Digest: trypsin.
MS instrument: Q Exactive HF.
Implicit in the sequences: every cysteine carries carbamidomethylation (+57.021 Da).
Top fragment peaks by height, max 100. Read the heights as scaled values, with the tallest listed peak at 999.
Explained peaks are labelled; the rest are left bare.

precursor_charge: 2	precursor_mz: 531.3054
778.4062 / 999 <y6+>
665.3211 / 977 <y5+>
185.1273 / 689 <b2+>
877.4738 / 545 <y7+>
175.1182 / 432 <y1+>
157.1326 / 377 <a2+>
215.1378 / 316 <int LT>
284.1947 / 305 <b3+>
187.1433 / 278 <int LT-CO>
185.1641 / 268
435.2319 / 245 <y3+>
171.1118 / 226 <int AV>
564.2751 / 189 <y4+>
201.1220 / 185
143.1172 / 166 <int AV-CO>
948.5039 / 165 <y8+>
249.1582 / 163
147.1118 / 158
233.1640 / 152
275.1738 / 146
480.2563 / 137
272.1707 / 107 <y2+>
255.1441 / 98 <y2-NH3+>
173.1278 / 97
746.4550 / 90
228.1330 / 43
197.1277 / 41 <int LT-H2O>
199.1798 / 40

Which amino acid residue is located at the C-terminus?
Residue: arginine (R).

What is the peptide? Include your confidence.
LAVLTEYPR [0.99]

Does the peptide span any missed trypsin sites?
No, none.

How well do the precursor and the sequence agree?
The error is +4.3 ppm relative to the theoretical m/z of 531.3031.

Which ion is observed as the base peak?
m/z 778.4062 is assigned as y6+, that is, the last 6 residues (LTEYPR), charge 1+.